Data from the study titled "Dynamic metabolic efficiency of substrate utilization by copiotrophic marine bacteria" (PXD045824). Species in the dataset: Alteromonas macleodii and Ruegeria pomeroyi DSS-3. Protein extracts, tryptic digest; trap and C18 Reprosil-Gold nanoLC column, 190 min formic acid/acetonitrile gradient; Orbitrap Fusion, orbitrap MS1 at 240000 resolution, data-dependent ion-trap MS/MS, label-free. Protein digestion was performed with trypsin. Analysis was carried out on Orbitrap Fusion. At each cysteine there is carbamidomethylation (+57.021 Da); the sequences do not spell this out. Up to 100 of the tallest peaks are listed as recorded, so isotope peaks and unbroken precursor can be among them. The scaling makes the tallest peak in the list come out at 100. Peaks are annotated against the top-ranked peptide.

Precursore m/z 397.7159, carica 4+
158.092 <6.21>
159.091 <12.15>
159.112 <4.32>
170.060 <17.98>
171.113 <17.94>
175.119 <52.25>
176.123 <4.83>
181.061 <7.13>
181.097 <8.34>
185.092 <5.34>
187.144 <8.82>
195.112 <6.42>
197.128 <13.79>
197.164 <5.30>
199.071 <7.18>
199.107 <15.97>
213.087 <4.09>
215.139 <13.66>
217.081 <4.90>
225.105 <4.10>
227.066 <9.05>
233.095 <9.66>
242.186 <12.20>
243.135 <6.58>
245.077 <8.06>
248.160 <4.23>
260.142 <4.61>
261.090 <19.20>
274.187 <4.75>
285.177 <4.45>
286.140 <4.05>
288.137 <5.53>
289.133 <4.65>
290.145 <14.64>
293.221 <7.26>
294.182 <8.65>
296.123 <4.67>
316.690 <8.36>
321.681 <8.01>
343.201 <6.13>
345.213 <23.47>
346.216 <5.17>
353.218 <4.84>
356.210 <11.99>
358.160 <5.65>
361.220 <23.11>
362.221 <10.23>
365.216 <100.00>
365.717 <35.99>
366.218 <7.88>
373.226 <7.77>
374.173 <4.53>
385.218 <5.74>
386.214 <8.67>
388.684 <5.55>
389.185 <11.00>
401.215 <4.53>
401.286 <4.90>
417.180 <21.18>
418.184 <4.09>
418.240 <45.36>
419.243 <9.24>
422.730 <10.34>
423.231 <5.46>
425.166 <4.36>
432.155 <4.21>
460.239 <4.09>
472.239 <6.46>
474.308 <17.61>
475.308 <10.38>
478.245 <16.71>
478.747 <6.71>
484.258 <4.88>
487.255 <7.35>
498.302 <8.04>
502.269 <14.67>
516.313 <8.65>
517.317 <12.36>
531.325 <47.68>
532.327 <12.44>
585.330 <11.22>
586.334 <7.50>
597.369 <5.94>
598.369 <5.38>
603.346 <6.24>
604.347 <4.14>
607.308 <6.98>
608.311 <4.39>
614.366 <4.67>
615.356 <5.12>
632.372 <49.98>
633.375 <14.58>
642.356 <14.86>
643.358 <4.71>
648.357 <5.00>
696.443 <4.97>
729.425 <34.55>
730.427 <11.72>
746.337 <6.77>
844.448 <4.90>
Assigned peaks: 175.119 -> y(1), 290.145 -> y(2), 418.240 -> y(3), 531.325 -> y(4), 632.372 -> y(5), 316.690 -> y(5) 2+, 729.425 -> y(6), 365.216 -> y(6) 2+, 844.448 -> y(7), 422.730 -> y(7) 2+, 487.255 -> y(8) 2+, 242.186 -> b(2), 373.226 -> b(3), 502.269 -> b(4), 615.356 -> b(5), 158.092 -> y(1)-NH3, 401.215 -> y(3)-NH3, 614.366 -> y(5)-H2O, 356.210 -> y(6)-H2O 2+, 478.245 -> y(8)-H2O 2+, 484.258 -> b(4)-H2O, 171.113 -> int PT-CO, 181.097 -> int PT-H2O, 185.092 -> int DP-CO, 187.144 -> int TI-CO, 197.128 -> int TI-H2O, 199.107 -> int PT, 213.087 -> int DP, 215.139 -> int TI, 217.081 -> int ED-CO, 227.066 -> int ED-H2O, 233.095 -> int ME-CO, 243.135 -> int EI, 245.077 -> int ED, 260.142 -> int KM, 261.090 -> int ME, 358.160 -> int IED, 374.173 -> int MEI, 389.185 -> int KME, 176.123 -> y(1) isotope, 365.717 -> y(6) 2+ isotope, 366.218 -> y(6) 2+ 2nd isotope, 419.243 -> y(3) isotope, 423.231 -> y(7) 2+ isotope, 478.747 -> y(8)-H2O 2+ isotope, 532.327 -> y(4) isotope, 633.375 -> y(5) isotope, 730.427 -> y(6) isotope
Proposed sequence: LKMEIEDPTIKDR
Confidence: very high, 99%
Formula: C68H118N18O23S
Matched intensity: 65%
Bond coverage: 11 of 12
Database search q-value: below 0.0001
Source protein: Transcription termination factor Rho (rho, Q5LLM8)
Observed mass: 1586.834 Da